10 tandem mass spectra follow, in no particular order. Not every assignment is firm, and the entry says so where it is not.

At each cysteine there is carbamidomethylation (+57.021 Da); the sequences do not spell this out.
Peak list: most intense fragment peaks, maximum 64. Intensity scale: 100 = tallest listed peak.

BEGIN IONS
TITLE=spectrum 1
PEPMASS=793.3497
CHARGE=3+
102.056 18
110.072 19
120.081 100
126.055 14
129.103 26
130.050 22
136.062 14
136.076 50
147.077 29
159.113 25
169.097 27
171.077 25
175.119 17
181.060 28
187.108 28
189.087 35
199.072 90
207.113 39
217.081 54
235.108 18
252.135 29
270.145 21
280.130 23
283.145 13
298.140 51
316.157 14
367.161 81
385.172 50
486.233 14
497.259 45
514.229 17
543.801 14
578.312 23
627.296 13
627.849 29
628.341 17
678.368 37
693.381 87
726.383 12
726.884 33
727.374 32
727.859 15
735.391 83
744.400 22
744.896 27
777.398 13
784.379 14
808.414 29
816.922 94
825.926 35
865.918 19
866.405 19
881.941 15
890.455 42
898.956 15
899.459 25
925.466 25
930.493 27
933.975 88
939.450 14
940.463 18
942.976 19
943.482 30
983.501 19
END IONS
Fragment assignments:
mz,ion
102.056,a1
110.072,imm(H)
120.081,imm(F)
136.076,imm(Y)
199.072,b2-98
298.140,b3-98
385.172,b4-98
497.259,y5
543.801,y11-98(2+)
627.296,y12-18(2+)
693.381,y7
727.859,y14-17(2+)
744.400,y15-98(2+)
744.896,y15-98(2+)+i
784.379,y15-18(2+)
825.926,y16-98(2+)
865.918,y16-18(2+)
866.405,y16-17(2+)
899.459,y17-98(2+)
930.493,y10-98
939.450,y17-18(2+)
942.976,y18-98(2+)
943.482,y18-98(2+)+i
First choice: ES[+79.9663]VSFYNTVSRPAS[+79.9663]PVGGHRA (35%); or ESVSFYNTVS[+79.9663]RPAS[+79.9663]PVGGHRA (30%); or ESVS[+79.9663]FYNTVSRPAS[+79.9663]PVGGHRA (20%)
These differ only in where the modification sits.

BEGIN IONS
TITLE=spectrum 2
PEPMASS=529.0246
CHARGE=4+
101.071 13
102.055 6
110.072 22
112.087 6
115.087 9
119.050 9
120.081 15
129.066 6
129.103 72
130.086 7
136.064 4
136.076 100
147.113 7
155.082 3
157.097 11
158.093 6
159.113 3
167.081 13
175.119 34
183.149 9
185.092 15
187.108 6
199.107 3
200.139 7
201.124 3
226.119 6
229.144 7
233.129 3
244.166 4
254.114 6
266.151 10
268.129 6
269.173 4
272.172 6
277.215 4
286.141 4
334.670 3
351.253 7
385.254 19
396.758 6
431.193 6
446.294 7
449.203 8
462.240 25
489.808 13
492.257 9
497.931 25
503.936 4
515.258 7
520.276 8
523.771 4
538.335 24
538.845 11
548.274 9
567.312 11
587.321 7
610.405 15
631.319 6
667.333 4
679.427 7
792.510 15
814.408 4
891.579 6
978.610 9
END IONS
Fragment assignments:
mz,ion
101.071,imm(Q)
112.087,imm(R-17)
136.076,imm(Y)
157.097,a2
158.093,y1-17
159.113,int(SV-28)
167.081,b2-18
175.119,y1
185.092,b2
187.108,int(SV)
199.107,int(PT)
201.124,int(VT)
268.129,b3-18
286.141,b3
385.254,y3
396.758,y7-98(2+)
431.193,b4-18
446.294,y8-98(2+)
449.203,b4
489.808,y9-98(2+)
520.276,a5
538.335,y10-98(2+)
548.274,b5
587.321,y10(2+)
610.405,y5
631.319,b6-18
679.427,y6-98
792.510,y7-98
891.579,y8-98
978.610,y9-98
First choice: SPTYVTQYPSVLS[+79.9663]PKPLR (99%)
Modifications: phosphorylation on S13; Share of listed intensity explained: 53%; Cleavages seen: 8 of 17; Residues the ladder does not order: S1-P2, T6-Y8, P9-S13, P14-K15, P16-L17

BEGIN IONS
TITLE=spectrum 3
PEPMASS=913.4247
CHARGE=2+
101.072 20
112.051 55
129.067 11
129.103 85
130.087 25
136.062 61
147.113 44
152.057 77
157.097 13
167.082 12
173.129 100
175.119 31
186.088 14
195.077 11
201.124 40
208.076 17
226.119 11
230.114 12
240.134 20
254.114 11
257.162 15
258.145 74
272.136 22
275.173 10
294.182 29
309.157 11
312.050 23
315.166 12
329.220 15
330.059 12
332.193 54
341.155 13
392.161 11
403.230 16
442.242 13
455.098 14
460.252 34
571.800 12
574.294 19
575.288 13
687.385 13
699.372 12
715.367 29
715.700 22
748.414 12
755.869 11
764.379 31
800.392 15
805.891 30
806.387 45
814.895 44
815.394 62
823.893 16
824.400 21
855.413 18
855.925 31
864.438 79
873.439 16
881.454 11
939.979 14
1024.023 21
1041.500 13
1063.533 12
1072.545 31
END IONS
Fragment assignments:
mz,ion
101.072,imm(Q)
129.103,y1-18
130.087,y1-17
147.113,y1
173.129,a2
186.088,int(GAG)
201.124,b2
240.134,b3-18
257.162,y2-18
258.145,b3
275.173,y2
315.166,y3-17
332.193,y3
403.230,y4
460.252,y5
571.800,y11-98(2+)
574.294,y6
687.385,y7
764.379,y15-98(2+)
864.438,p-98(2+)
1041.500,b10-98
First choice: TVGVNDS[+79.9663]RTELNGAGQK (95%); or TVGVNDSRT[+79.9663]ELNGAGQK (5%)
These differ only in where the modification sits.
Modifications: phosphorylation on S7; Share of listed intensity explained: 43%; Cleavages seen: 9 of 16; Residues the ladder does not order: T1-V2, V4-E10

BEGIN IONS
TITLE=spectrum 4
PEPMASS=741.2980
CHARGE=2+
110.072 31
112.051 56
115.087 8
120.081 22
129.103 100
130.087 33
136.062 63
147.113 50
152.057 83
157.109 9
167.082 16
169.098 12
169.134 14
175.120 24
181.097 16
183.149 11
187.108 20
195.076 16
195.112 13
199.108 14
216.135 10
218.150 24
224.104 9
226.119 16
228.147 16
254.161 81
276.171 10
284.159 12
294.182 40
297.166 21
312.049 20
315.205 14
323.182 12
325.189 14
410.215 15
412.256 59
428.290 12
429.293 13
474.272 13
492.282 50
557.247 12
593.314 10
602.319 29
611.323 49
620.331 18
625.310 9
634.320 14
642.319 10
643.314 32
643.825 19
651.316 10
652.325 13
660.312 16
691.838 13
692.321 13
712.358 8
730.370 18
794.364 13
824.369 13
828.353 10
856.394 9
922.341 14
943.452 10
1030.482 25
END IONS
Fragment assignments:
mz,ion
120.081,imm(F)
129.103,y1-18
130.087,y1-17
147.113,y1
254.161,b2
276.171,y2-18
294.182,y2
323.182,b3-98
410.215,b4-98
474.272,y4-18
492.282,y4
557.247,b5-98
692.321,p-98(2+)
First choice: RPS[+79.9663]SM[+15.9949]PGT[+79.9663]PTFK (65%); or RPSS[+79.9663]M[+15.9949]PGT[+79.9663]PTFK (35%)
These differ only in where the modification sits.

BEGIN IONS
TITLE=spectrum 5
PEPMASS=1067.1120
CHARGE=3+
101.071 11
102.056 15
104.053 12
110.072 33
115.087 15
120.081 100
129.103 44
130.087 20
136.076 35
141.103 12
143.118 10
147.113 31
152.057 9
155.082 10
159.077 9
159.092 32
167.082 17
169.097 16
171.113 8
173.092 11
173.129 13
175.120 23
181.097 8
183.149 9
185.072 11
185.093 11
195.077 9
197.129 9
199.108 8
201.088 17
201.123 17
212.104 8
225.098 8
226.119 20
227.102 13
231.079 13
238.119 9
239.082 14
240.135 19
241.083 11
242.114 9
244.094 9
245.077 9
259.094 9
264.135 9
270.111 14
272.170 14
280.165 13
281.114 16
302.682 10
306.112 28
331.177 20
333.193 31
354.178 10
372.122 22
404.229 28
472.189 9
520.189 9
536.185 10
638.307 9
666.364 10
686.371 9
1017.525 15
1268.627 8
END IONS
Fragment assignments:
mz,ion
101.071,imm(Q)
102.056,imm(E)
104.053,imm(M)
110.072,imm(H)
120.081,imm(F)
129.103,y1-18
130.087,y1-17
136.076,imm(Y)
147.113,y1
159.077,b2
159.092,imm(W)
242.114,b3-64
270.111,int(PGD)
306.112,b3
333.193,y2
404.229,y3
536.185,b5-98
666.364,y5
1268.627,y11
First choice: TGM[+15.9949]M[+15.9949]T[+79.9663]PGDFASLQESHEGLSTEDYVAWK (50%); or TGM[+15.9949]M[+15.9949]TPGDFASLQES[+79.9663]HEGLSTEDYVAWK (20%); or TGM[+15.9949]M[+15.9949]TPGDFAS[+79.9663]LQESHEGLSTEDYVAWK (10%)
These differ only in where the modification sits.

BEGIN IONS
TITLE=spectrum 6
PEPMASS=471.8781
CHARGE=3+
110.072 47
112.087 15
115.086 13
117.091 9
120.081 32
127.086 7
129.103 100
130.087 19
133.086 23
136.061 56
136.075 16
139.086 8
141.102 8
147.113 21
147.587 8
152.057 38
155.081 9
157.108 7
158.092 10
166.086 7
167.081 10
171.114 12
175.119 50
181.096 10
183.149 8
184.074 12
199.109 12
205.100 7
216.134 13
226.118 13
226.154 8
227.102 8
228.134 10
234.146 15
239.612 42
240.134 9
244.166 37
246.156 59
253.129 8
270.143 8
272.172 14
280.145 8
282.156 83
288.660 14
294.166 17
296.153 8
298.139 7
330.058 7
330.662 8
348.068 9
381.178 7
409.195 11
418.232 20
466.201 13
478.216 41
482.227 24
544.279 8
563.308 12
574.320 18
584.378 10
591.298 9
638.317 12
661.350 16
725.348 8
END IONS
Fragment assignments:
mz,ion
110.072,imm(H)
112.087,imm(R-17)
129.103,y1-18
130.087,y1-17
147.113,y1
147.587,b2(2+)
205.100,b3(2+)
216.134,y2-18
234.146,y2
239.612,b4-98(2+)
294.166,b2
296.153,b5-98(2+)
381.178,y3
409.195,b3
418.232,y4-64
466.201,p-17(3+)
478.216,b4-98
482.227,y4
574.320,y6-64
591.298,b5-98
638.317,y6
661.350,y7-64
725.348,y7
First choice: RHDS[+79.9663]LSGVTM[+15.9949]SK (99%)
Modifications: phosphorylation on S4 and oxidation on M10; Share of listed intensity explained: 41%; Cleavages seen: 8 of 11; Residues the ladder does not order: R1-H2, S4-L5, G7-V8

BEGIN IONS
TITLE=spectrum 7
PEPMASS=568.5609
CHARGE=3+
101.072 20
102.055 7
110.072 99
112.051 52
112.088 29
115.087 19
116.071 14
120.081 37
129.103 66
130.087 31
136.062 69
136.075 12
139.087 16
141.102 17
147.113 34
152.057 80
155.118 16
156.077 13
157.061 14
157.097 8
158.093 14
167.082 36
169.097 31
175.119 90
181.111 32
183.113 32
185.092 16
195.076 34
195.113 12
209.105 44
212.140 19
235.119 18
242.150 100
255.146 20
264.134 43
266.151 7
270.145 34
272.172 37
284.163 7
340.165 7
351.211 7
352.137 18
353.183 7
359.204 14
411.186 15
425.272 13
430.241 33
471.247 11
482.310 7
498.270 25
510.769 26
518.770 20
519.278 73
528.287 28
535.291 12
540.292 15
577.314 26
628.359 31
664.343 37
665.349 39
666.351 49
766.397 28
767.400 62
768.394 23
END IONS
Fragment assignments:
mz,ion
101.072,imm(Q)
110.072,imm(H)
112.088,imm(R-17)
120.081,imm(F)
158.093,y1-17
175.119,y1
255.146,y2-17
272.172,y2
359.204,y3
430.241,y4
577.314,y5
664.343,y6
First choice: MM[+15.9949]HSNS[+79.9663]QQSFASPR (45%); or M[+15.9949]MHSNS[+79.9663]QQSFASPR (25%); or M[+15.9949]MHS[+79.9663]NSQQSFASPR (20%)
These differ only in where the modification sits.

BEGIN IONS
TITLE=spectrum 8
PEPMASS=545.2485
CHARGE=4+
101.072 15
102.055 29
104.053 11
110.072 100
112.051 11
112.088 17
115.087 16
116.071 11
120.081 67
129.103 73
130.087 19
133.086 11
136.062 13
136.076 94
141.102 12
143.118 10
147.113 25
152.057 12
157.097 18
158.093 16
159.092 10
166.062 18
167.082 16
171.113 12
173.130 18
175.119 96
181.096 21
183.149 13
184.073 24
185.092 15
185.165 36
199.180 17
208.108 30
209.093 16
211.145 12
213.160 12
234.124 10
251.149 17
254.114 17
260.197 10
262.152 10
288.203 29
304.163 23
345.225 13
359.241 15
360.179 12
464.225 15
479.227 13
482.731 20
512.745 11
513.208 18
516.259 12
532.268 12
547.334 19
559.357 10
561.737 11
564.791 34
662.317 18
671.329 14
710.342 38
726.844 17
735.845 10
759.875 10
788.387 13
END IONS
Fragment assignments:
mz,ion
101.072,a1
102.055,imm(E)
104.053,imm(M)
110.072,imm(H)
112.088,imm(R-17)
120.081,imm(F)
158.093,y1-17
175.119,y1
208.108,b2-18
209.093,b2-17
479.227,b5-18
516.259,y8(2+)
564.791,y9(2+)
671.329,y12-98(2+)
735.845,y13-98(2+)
788.387,y6
First choice: QPPSSIEGSS[+79.9663]PSRPTMFHR (55%); or QPPSSIEGS[+79.9663]SPSRPTMFHR (30%)
These differ only in where the modification sits.

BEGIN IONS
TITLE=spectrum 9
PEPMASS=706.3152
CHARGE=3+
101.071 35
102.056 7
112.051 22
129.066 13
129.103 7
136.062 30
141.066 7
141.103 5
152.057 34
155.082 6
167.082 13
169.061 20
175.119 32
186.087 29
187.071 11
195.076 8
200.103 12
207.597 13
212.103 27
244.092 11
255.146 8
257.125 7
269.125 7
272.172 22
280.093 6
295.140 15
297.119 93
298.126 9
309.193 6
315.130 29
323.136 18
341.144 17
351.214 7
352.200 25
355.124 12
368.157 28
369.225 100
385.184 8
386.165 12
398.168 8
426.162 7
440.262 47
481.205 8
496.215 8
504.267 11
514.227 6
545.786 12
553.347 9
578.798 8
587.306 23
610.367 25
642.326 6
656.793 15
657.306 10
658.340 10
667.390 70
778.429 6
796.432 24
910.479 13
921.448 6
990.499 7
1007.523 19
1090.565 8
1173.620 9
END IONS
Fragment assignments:
mz,ion
101.071,imm(Q)
102.056,a1
129.066,int(GA)
169.061,b2-18
175.119,y1
186.087,int(GQ)
187.071,b2
200.103,int(QA)
212.103,int(PN)
244.092,int(NE)
255.146,y2-17
257.125,int(GQA)
272.172,y2
297.119,b3-18
315.130,b3
323.136,int(PNE-18)
341.144,int(PNE)
351.214,y3-18
352.200,y3-17
368.157,b4-18
369.225,y3
385.184,int(GQAQ)
386.165,b4
398.168,int(PNEG)
440.262,y4
496.215,b5-18
504.267,y10(2+)
514.227,b5
545.786,y11-98(2+)
553.347,y5
610.367,y6
667.390,y7
778.429,y8-18
796.432,y8
910.479,y9
990.499,y10-17
1007.523,y10
1090.565,y11-98
First choice: EGQAQGEGATT[+79.9663]PNEGGLAPPR (98%)
Modifications: phosphorylation on T11; Share of listed intensity explained: 74%; Cleavages seen: 14 of 20; Residues the ladder does not order: E1-G2, G6-T11

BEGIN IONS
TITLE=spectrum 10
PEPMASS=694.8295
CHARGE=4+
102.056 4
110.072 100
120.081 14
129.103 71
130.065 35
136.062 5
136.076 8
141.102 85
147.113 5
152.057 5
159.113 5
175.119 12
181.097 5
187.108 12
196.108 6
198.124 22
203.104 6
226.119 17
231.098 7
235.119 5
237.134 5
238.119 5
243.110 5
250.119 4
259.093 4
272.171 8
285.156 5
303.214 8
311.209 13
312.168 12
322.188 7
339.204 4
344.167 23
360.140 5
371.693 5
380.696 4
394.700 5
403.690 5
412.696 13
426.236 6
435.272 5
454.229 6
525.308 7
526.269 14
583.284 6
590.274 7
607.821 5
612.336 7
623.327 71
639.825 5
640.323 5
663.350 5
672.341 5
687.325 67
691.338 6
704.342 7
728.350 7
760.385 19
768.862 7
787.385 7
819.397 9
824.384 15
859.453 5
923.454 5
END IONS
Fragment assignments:
mz,ion
102.056,imm(E)
110.072,imm(H)
159.113,a2
175.119,y1
187.108,b2
243.110,int(NGA)
272.171,y2
285.156,int(LNG)
312.168,y6-64(2+)
344.167,y6(2+)
360.140,int(TEE)
380.696,y7-64(2+)
412.696,y7(2+)
583.284,y11(2+)
590.274,y5
607.821,y12-64(2+)
612.336,b6-98
623.327,y6-64
639.825,y12(2+)
640.323,y12(2+)+i
672.341,y13-64(2+)
687.325,y6
704.342,y13(2+)
760.385,y7-64
768.862,y14(2+)
819.397,y15(2+)
824.384,y7
859.453,y8-64
923.454,y8
First choice: VSS[+79.9663]KIDVSDKTEELNGAVHPGM[+15.9949]NPR (70%); or VSSKIDVS[+79.9663]DKTEELNGAVHPGM[+15.9949]NPR (20%); or VS[+79.9663]SKIDVSDKTEELNGAVHPGM[+15.9949]NPR (10%)
These differ only in where the modification sits.

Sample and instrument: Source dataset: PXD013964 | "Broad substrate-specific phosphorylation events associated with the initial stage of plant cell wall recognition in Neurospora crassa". The sample derives from Neurospora crassa. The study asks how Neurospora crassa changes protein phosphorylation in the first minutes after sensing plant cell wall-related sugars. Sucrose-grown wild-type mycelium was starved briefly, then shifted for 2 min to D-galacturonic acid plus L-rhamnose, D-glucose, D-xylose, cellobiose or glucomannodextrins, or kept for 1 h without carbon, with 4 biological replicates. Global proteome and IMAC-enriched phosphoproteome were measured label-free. The protease used was trypsin. The instrument used was Q Exactive.